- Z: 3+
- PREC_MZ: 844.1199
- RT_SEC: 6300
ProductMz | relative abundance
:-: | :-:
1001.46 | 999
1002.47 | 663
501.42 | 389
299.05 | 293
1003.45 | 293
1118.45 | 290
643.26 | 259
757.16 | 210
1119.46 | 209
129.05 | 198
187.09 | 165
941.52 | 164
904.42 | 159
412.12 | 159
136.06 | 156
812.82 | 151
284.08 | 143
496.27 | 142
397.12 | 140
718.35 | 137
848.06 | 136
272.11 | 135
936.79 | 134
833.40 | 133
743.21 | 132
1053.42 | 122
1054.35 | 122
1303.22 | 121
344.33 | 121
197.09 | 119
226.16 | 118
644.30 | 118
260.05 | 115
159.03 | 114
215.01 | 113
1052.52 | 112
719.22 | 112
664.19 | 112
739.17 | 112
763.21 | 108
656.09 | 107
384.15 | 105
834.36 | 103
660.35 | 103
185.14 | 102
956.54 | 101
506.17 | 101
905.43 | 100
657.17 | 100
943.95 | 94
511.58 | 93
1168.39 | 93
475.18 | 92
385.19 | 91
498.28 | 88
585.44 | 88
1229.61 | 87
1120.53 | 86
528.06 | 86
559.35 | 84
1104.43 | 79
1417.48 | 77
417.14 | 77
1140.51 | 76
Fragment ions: 260.05 y2, 506.17 y4, 718.35 y6, 833.40 y7, 417.14 y7(2+), 904.42 y8, 1001.46 y9, 501.42 y9(2+), 215.01 b2, 1118.45 b10, 129.05 y1-H2O, 197.09 b2-H2O, 187.09 a2, 905.43 y8+i, 1002.47 y9+i, 1119.46 b10+i
Proposed sequence: ITFPKEGDETPSNIPADIVFVLK
Certainty: 0.90
Close rivals: none
Modified residues: none | Calculated monoisotopic mass: 2529.3367 Da | Error: +0.5 ppm | Intensity explained: 40% | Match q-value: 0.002 | Observed mass: 2529.338 Da | Stretches of unproven order: I1-T2, F3-T10, P11-I14, I18-V19, F20-V21, L22-K23

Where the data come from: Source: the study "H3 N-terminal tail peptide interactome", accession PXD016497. Material from Xenopus laevis was analysed. The protein sample was treated with trypsin for digestion. Precursors were fragmented using HCD; instrument: Orbitrap Fusion. Fragment tolerance: 0.5 m/z.